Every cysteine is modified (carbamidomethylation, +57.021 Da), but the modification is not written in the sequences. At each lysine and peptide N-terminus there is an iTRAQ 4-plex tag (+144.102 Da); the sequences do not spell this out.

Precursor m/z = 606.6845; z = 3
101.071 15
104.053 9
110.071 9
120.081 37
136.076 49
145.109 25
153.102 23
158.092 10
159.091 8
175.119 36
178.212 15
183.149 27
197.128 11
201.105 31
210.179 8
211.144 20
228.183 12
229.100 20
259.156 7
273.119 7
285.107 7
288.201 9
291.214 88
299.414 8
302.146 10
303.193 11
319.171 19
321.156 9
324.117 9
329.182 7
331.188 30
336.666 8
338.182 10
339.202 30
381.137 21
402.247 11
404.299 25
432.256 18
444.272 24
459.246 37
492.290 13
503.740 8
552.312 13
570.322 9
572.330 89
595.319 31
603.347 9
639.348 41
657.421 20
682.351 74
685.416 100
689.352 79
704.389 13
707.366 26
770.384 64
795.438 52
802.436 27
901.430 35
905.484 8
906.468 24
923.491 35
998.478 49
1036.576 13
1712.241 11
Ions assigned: 175.119: y1; 319.171: y3; 432.256: y4; 595.319: y5; 682.351: y6; 795.438: y7; 923.491: y8; 1036.576: y9; 331.188: b1; 444.272: b2; 572.330: b4; 685.416: b5; 158.092: y1-17; 302.146: y3-17; 905.484: y8-18; 906.468: y8-17; 303.193: a1; 657.421: a5; 329.182: int QLS; 339.202: int PLQ; 101.071: Q immonium; 136.076: Y immonium; 159.091: W immonium; 145.109: whole tag
Sequence: WLAGLPLQLSYLGSR
Estimated confidence: very high, 99%
Elemental formula: C83[13C]3H136N21[15N]O21; Precursor error: -0.3 ppm; Backbone bonds with an ion: 12 of 14; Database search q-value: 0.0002; Protein: Testis-expressed protein 10 (Tex10, Q3URQ0); Precursor neutral mass: 1817.032 Da; Residues the ladder does not order: A3-G4, G13-S14

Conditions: The sample material stems from Mus musculus. Proteins were proteolysed with trypsin. Measured on Q Exactive.